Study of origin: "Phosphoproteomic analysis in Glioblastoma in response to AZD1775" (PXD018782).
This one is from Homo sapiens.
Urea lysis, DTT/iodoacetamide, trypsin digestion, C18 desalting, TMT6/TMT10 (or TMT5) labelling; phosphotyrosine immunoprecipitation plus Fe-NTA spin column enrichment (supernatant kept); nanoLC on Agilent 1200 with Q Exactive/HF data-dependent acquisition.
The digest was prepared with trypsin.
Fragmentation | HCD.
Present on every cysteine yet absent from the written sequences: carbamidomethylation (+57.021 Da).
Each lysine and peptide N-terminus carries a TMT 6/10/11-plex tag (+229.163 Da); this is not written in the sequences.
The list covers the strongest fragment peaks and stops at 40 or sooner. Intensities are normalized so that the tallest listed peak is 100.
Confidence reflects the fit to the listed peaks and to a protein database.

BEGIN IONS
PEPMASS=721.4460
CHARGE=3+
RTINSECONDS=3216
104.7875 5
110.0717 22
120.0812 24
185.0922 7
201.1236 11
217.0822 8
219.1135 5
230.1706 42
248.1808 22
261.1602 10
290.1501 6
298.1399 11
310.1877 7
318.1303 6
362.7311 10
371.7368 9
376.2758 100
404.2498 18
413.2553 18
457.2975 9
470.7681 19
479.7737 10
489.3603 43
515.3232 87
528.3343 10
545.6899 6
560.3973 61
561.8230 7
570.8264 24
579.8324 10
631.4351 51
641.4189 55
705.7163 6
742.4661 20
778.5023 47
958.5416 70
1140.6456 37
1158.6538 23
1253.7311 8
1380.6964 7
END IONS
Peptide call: VQALTTDISLIFAALK (0.99)
Modifications: only the fixed ones
Cleavages seen: 11 of 15
From protein: La-related protein 1 (LARP1, Q6PKG0)
Organism: Homo sapiens
Measured neutral mass: 2161.316 Da
Peak annotations: 376.2758 -> y1; 958.5416 -> b7; 560.3973 -> y3; 641.4189 -> b4; 631.4351 -> y4; 778.5023 -> y5; 489.3603 -> y2; 230.1706 -> whole tag; 1140.6456 -> b9-H2O; 120.0812 -> imm. F; 1158.6538 -> b9; 742.4661 -> b5; 201.1236 -> int. IS; 261.1602 -> int. IF; 528.3343 -> b3; 457.2975 -> b2; 217.0822 -> int. TD; 1253.7311 -> b10-H2O; 290.1501 -> int. FAA; 318.1303 -> int. TTD; 219.1135 -> int. FA